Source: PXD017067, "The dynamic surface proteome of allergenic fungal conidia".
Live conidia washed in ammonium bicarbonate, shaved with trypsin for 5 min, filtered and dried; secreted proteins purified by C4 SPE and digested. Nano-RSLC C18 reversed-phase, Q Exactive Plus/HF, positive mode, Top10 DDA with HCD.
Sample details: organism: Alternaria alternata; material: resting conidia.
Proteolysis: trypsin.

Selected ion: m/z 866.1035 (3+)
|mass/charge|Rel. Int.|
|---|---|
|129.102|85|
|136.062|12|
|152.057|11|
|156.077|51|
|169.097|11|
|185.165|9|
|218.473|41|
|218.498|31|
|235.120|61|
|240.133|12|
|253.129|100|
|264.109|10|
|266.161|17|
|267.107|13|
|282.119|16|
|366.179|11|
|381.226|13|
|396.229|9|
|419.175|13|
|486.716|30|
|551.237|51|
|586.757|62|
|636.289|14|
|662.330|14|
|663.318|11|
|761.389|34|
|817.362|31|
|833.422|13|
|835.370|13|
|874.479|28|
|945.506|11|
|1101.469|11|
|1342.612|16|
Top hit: SGHHDTTVHEAVAPAVQHEVIKPH, probability 90%
Modified residues: none
Calculated monoisotopic mass: 2595.2942 Da
Mass error: -2.1 ppm
Matched intensity: 62%
Cleavages seen: 11 of 23
Protein: Allergen (AA0117_g257, A0A177DTM5)
Precursor neutral mass: 2595.289 Da
What each peak is: 156.077: y1; 253.129: y2; 381.226: y3; 282.119: b3; 419.175: b4; 835.370: b8; 486.716: b9(2+); 1101.469: b10; 551.237: b10(2+); 586.757: b11(2+); 636.289: b12(2+); 1342.612: b13; 235.120: y2-18; 264.109: b3-18; 817.362: b8-18; 169.097: int(AP); 240.133: int(APA); 267.107: int(HE); 366.179: int(VHE)